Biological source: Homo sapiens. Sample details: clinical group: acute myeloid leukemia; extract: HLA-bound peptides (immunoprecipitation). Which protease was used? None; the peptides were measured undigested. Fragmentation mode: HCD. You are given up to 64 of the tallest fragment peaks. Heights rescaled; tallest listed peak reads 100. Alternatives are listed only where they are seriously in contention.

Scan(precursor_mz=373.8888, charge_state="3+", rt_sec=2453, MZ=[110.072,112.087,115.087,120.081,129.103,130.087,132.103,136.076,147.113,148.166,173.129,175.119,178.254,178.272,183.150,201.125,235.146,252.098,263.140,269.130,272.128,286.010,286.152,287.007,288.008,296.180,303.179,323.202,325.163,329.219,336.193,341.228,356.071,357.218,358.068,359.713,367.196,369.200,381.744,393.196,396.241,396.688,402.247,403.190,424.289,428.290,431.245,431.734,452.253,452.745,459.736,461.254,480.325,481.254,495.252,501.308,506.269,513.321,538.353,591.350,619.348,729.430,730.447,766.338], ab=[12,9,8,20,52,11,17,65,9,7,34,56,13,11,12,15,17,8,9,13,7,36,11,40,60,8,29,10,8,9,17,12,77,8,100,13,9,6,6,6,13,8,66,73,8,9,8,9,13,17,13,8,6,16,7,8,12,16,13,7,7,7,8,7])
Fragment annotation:
175.119 → y1
303.179 → y2
402.247 → y3
729.430 → y6
263.140 → b2
506.269 → b4
619.348 → b5
359.713 → b6^2
286.152 → y2-NH3
235.146 → a2
591.350 → a5
112.087 → R-NH3 immonium
136.076 → Y immonium
Interpretation: YVKDLVVQR 0.99
Modifications: none
Chemical formula: C51H86N14O14
Precursor mass error: -0.2 ppm
Matched intensity: 25%
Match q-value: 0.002
Source protein: ATP-dependent 6-phosphofructokinase, liver type (PFKL, P17858)